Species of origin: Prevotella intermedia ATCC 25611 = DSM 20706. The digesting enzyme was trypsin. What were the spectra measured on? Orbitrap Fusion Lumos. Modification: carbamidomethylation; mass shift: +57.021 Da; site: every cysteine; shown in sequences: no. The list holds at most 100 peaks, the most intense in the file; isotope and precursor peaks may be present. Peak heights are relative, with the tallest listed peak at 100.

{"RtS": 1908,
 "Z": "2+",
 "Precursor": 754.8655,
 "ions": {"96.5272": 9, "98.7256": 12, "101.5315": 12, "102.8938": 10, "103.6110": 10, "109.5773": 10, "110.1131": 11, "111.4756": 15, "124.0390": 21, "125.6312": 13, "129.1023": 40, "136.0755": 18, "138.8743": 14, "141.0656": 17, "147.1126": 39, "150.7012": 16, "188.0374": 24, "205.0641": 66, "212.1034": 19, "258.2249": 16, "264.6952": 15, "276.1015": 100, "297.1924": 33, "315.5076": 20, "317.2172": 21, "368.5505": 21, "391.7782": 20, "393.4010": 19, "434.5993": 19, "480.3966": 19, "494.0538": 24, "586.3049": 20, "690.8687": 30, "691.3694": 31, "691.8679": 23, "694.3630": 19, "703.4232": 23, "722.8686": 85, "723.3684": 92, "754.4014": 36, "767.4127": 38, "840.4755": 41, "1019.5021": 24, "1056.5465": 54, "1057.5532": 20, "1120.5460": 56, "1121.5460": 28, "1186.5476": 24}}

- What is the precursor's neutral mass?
  1507.716 Da, where the mass equals 2 times (m/z − 1.00728).

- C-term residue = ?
  That is lysine (K).

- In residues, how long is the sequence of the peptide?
  14 amino acid residues.

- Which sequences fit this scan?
  GM[Oxidation]AITDHGVM[Oxidation]FGIK - high

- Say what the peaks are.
  276.1015: b3, 723.3684: p-CH4SO++ isotope, 722.8686: p-CH4SO++, 205.0641: b2, 1120.5460: y10, 1056.5465: y10-CH4SO, 840.4755: y8-CH4SO, 129.1023: y1-H2O, 147.1126: y1, 767.4127: y7, 1121.5460: y10 isotope, 1019.5021: y9, 317.2172: y3, 1057.5532: y10-CH4SO isotope, 212.1034: b3-CH4SO, 141.0656: b2-CH4SO